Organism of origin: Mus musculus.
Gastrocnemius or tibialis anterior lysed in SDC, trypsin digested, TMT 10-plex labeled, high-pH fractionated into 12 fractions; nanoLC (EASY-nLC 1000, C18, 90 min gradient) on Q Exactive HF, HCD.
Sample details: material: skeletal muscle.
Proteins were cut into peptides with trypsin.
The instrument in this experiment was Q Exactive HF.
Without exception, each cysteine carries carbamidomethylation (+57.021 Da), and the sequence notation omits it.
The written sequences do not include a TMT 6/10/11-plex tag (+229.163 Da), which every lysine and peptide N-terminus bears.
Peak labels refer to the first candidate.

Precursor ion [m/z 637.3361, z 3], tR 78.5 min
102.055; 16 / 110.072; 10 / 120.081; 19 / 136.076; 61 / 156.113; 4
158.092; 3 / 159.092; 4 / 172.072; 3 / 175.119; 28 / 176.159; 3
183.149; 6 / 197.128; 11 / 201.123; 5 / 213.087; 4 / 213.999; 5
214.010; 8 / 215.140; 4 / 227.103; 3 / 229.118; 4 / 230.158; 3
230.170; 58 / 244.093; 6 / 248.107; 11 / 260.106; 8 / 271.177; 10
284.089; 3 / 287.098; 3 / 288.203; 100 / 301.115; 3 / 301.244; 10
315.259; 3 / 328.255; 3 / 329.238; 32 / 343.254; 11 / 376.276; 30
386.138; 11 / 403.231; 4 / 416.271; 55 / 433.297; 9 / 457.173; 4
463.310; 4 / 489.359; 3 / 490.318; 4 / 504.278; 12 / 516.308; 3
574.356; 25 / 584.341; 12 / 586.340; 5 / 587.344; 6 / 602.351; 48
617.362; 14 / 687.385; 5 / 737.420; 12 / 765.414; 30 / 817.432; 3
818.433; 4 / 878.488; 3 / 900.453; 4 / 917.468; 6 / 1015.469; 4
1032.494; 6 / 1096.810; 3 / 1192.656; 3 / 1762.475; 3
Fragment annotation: 175.119 -> y1; 288.203 -> y2; 403.231 -> y3; 504.278 -> y4; 617.362 -> y5; 917.468 -> y8; 1032.494 -> y9; 329.238 -> b1; 416.271 -> b2; 602.351 -> b3; 765.414 -> b4; 158.092 -> y1-NH3; 271.177 -> y2-NH3; 1015.469 -> y9-NH3; 584.341 -> b3-H2O; 301.244 -> a1; 574.356 -> a3; 737.420 -> a4; 172.072 -> GN internal; 197.128 -> IT-H2O internal; 201.123 -> LD-CO internal; 215.140 -> IT internal; 229.118 -> LD internal; 244.093 -> NE internal; 287.098 -> DGN internal; 301.115 -> GNE internal; 102.055 -> imm. E; 136.076 -> imm. Y; 159.092 -> imm. W; 230.170 -> whole tag
Top candidate: VSWYLDGNEITDLR (99%)
Modifications: only the fixed ones; Elemental formula: C83[13C]4H133N20[15N]O27; Mass error: +4.2 ppm; Cleavages seen: 11 of 13; Taxon: Mus musculus; Residues whose order the peaks leave open: G7-E9